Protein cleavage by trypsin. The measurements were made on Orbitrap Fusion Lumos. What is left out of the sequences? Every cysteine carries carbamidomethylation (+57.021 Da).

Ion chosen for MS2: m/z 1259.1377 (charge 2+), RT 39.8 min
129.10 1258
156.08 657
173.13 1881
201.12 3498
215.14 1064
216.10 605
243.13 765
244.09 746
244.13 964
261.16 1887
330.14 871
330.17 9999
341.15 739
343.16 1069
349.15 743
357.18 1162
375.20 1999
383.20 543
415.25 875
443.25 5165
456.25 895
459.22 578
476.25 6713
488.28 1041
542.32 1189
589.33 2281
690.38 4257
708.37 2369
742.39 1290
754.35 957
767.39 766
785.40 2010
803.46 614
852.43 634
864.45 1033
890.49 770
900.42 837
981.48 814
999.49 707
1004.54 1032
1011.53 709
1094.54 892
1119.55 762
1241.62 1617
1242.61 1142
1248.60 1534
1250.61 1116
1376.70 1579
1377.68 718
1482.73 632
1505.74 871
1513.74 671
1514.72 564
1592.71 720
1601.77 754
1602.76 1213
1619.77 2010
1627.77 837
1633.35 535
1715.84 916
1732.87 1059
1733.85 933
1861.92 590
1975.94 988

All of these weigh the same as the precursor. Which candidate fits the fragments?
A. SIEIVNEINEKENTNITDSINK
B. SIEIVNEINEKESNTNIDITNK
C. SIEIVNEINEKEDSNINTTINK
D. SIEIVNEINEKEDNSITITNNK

Select D (SIEIVNEINEKEDNSITITNNK).

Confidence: 99%
Labelled peaks: 261.16 = y2; 375.20 = y3; 476.25 = y4; 589.33 = y5; 690.38 = y6; 803.46 = y7; 890.49 = y8; 1004.54 = y9; 1119.55 = y10; 1248.60 = y11; 1376.70 = y12; 1505.74 = y13; 1619.77 = y14; 1732.87 = y15; 1861.92 = y16; 1975.94 = y17; 201.12 = b2; 330.17 = b3; 443.25 = b4; 542.32 = b5; 785.40 = b7; 1513.74 = b13; 1627.77 = b14; 129.10 = y1-H2O; 244.13 = y2-NH3; 459.22 = y4-NH3; 1601.77 = y14-H2O; 1602.76 = y14-NH3; 1715.84 = y15-NH3; 767.39 = b7-H2O; 173.13 = a2; 415.25 = a4; 1250.61 = precursor-NH3++; 215.14 = int(IT); 216.10 = int(TN); 243.13 = int(IE); 244.09 = int(NE); 330.14 = int(TNN); 343.16 = int(VNE); 357.18 = int(NEI); 456.25 = int(EIVN)